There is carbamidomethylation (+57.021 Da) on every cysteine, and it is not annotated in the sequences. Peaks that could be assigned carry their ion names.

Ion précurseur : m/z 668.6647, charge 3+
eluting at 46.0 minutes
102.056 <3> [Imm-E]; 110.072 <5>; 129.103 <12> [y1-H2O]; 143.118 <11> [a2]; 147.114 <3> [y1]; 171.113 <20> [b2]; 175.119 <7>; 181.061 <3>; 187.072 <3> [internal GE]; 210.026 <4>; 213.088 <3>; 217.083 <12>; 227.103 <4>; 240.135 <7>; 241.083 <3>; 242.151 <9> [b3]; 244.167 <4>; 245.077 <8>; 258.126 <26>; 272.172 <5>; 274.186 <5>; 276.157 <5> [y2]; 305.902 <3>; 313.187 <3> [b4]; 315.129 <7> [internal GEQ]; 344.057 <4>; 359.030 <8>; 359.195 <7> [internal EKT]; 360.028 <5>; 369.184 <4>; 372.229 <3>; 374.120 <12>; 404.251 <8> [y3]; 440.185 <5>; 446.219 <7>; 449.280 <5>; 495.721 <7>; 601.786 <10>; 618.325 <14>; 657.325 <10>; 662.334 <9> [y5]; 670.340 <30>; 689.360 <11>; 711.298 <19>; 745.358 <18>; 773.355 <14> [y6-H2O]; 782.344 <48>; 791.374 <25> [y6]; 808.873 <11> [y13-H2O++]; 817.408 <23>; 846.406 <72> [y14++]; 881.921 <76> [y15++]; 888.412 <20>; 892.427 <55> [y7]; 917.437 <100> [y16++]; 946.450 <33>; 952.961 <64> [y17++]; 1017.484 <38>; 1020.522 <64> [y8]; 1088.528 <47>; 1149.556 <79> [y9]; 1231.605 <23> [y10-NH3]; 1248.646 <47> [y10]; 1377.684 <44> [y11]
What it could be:
  VAAAGEQEVEKTEEEKEK	secure, 99%
Molecular formula: C83H138N22O35; Bond coverage: 14 of 17; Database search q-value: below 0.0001; Protein: Hyaluronan/mRNA-binding family protein (BN1205_058780, A0A0F7UUM4); Position in protein: 191-208; Taxon: Toxoplasma gondii; Order not fixed by the main ion series: G5-Q7

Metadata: Species listed for the study: Homo sapiens and Toxoplasma gondii RH. Experimental condition: strain: RH AP2XII-1 mAID / AP2XI-2 mAID; material: infected human foreskin fibroblast cells; genotype: AP2XII-1 and AP2XI-2 conditional double knockdown (auxin-inducible degron); treatment: indole-3-acetic acid (AP2 depletion); time: 48 h; medium: DMEM with 10% fetal bovine serum. The protein sample was treated with trypsin for digestion. Analysis was carried out on Q Exactive HF.